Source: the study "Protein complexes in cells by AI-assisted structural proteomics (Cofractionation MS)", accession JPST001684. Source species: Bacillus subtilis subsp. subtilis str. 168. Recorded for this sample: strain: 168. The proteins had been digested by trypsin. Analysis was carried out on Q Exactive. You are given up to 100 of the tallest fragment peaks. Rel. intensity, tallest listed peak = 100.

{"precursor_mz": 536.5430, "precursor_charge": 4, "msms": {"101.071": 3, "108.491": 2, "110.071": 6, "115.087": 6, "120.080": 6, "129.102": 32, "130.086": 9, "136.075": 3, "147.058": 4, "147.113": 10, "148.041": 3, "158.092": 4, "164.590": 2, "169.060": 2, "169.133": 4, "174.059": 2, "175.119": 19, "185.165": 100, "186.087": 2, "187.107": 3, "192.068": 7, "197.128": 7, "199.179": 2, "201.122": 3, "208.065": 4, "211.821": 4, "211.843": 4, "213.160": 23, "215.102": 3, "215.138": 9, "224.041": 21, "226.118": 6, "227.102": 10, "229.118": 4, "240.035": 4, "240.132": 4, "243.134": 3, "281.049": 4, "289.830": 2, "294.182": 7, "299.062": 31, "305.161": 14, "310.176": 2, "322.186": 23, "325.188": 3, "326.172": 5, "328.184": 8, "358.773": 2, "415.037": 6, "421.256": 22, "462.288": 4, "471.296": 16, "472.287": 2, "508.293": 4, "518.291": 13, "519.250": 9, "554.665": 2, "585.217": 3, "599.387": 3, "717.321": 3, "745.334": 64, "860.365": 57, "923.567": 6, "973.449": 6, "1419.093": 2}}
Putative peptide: ELEHSGNKPEVPVQKPQVK, probability 0.90
Mods: none | Calculated mass: 2142.1433 Da | Intensity explained: 15% | Protein: DNA mismatch repair protein MutS (mutS, P49849) | Residues: 783-801 | Taxon: Bacillus subtilis | Residues the ladder does not order: E1-L2, E3-V11, P12-Q14, P16-V18
What each peak is: 147.11 is y1, 471.30 is y4, 599.39 is y5, 923.57 is y8, 462.29 is y8(2+), 243.13 is b2, 129.10 is y1-H2O, 130.09 is y1-NH3, 215.14 is a2, 101.07 is immonium Q, 110.07 is immonium H